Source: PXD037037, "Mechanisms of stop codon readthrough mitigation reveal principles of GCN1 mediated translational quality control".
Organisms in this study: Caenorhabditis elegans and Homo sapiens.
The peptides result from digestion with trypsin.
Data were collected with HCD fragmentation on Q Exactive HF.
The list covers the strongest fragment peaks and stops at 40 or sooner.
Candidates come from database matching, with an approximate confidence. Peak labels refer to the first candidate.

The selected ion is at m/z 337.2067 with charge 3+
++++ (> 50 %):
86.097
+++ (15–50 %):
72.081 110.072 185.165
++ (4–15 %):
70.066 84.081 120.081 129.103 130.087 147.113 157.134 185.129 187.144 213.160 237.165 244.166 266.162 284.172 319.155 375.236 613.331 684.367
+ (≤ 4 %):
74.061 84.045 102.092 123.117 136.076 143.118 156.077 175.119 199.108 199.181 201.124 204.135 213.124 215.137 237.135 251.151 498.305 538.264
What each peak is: imm(V) = 72.081; y1++ = 74.061; imm(K-NH3) = 84.081; imm(L/I) = 86.097; imm(H) = 110.072; y1-H2O+ = 129.103; y1-NH3+ = 130.087; y1+ = 147.113; internal-LA-CO = 157.134; internal-LA = 185.129; a2+ = 185.165; internal-TL-CO = 187.144; b2+ = 213.160; internal-TL = 215.137; internal-LH = 251.151; y2-H2O+ = 266.162; y2+ = 284.172; y4+ = 498.305; y5+ = 613.331; y6+ = 684.367
Best hit: IVLADTLHK
Estimated confidence: 99%
PTMs: none
Molecular formula: C46H80N12O13
Mass error: +1.5 ppm
Intensity explained: 77%
Cleavages seen: 6 of 8
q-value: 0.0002
From protein: J domain-containing protein (dnj-25, A0A486WXP9)
Taxon: Caenorhabditis elegans
Measured neutral mass: 1008.598 Da